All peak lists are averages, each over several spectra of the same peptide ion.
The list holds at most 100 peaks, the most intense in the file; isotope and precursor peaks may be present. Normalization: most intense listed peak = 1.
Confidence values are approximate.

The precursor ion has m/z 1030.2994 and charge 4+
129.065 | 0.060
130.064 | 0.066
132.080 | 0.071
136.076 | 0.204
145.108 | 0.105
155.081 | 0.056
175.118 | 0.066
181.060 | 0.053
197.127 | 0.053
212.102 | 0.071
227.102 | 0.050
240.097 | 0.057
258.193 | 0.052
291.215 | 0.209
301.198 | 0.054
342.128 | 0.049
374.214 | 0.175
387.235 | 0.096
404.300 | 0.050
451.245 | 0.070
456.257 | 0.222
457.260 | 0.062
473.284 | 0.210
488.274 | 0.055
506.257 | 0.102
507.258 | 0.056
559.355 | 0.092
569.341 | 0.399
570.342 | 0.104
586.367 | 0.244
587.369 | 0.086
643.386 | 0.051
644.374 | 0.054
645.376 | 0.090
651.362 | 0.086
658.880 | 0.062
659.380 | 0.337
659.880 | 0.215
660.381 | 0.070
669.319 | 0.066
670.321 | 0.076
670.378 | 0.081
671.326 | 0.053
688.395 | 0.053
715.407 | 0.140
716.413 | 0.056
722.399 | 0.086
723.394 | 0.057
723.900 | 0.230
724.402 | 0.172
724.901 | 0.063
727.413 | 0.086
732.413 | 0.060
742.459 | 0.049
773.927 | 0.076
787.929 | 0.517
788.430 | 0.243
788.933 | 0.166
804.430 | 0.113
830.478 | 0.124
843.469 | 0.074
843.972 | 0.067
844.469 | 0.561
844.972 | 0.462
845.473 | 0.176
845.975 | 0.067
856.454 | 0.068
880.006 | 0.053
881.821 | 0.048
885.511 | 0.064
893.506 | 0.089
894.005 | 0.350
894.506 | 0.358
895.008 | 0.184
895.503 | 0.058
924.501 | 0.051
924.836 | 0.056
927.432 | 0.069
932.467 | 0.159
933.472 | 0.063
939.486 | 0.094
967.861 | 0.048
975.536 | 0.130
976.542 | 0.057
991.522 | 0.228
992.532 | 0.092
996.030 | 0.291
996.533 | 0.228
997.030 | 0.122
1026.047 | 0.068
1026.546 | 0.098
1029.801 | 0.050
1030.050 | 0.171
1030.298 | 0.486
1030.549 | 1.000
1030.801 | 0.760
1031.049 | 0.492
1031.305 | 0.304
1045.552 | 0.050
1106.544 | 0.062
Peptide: [iTRAQ4plex]-IESITDEIK[iTRAQ4plex]EQLVPEDIK[iTRAQ4plex]EEQLDFEEIVAQR
Estimated confidence: 99%
Elemental formula: C173[13C]9H297N42[15N]3O62 | Calculated monoisotopic mass: 4117.1684 Da | Residues whose order the peaks leave open: S3-T5, D6-E7, L12-V13, P14-D16, K18-E20, Q21-L22, F24-E25, A29-Q30
Matched peaks: 175.118 [y1], 374.214 [y3], 473.284 [y4], 586.367 [y5], 715.407 [y6], 991.522 [y8], 1106.544 [y9], 939.486 [y14++], 996.030 [y15++], 258.193 [b1], 387.235 [b2], 688.395 [b5], 932.467 [b7], 1045.552 [b8], 659.380 [b9++], 723.900 [b10++], 787.929 [b11++], 894.005 [b13++], 924.501 [b20+++], 456.257 [b3-H2O], 569.341 [b4-H2O], 1026.047 [parent-NH3++++], 1030.298 [parent++++], 197.127 [int. VP], 227.102 [int. PE], 342.128 [int. PED], 643.386 [int. IK[iTRAQ4plex]EQ], 644.374 [int. EIK[iTRAQ4plex]E], 727.413 [int. PEDIK[iTRAQ4plex]], 856.454 [int. PEDIK[iTRAQ4plex]E], 145.108 [intact tag], 457.260 [b3-H2O 13C], 570.342 [b4-H2O 13C], 587.369 [y5 13C], 659.880 [b9++ 13C], 660.381 [b9++ 13C2], 716.413 [y6 13C], 724.402 [b10++ 13C], 724.901 [b10++ 13C2], 788.430 [b11++ 13C], 788.933 [b11++ 13C2], 894.506 [b13++ 13C], 895.008 [b13++ 13C2], 895.503 [b13++ 13C3], 924.836 [b20+++ 13C], 933.472 [b7 13C], 992.532 [y8 13C], 996.533 [y15++ 13C], 997.030 [y15++ 13C2], 1030.549 [parent++++ 13C], 1030.801 [parent++++ 13C2], 1031.049 [parent++++ 13C3]

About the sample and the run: In terms of species, the sample is from Plasmodium falciparum. Tandem mass spectra were obtained by HCD.